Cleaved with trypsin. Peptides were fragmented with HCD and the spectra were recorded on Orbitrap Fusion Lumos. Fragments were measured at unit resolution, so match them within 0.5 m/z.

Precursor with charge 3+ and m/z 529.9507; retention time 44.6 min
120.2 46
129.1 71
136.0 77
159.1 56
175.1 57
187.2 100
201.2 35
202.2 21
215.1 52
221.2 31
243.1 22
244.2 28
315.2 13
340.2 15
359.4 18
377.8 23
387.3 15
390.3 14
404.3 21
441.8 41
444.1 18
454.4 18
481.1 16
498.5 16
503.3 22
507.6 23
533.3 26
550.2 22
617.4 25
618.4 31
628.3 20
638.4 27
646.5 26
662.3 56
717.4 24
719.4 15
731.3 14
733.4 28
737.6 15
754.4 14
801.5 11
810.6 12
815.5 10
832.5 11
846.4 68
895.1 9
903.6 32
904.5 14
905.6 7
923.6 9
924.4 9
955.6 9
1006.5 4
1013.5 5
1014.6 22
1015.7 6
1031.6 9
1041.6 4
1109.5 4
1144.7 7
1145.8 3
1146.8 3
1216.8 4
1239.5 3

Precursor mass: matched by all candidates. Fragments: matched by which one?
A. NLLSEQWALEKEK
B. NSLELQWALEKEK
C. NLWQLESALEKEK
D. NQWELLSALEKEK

Chosen: B (NSLELQWALEKEK). The b and y ion matches total 9 for A, 12 for B, 7 for C and 8 for D.

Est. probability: 99%
Identified fragments: 129.1 (y(1)-H2O), 159.1 (imm. W), 315.2 (b(3)), 359.4 (y(6)++), 387.3 (y(3)-NH3), 404.3 (y(3)), 444.1 (b(4) or y(7)-NH3++), 507.6 (y(8)-H2O++), 533.3 (y(4)), 628.3 (y(5)-H2O or y(10)-H2O++), 646.5 (y(5)), 717.4 (y(6)), 737.6 (y(12)++), 903.6 (y(7)), 904.5 (y(7) isotope), 1013.5 (y(8)-H2O), 1014.6 (y(8)-NH3), 1015.7 (y(8)-NH3 isotope), 1031.6 (y(8)), 1144.7 (y(9)), 1145.8 (y(9) isotope)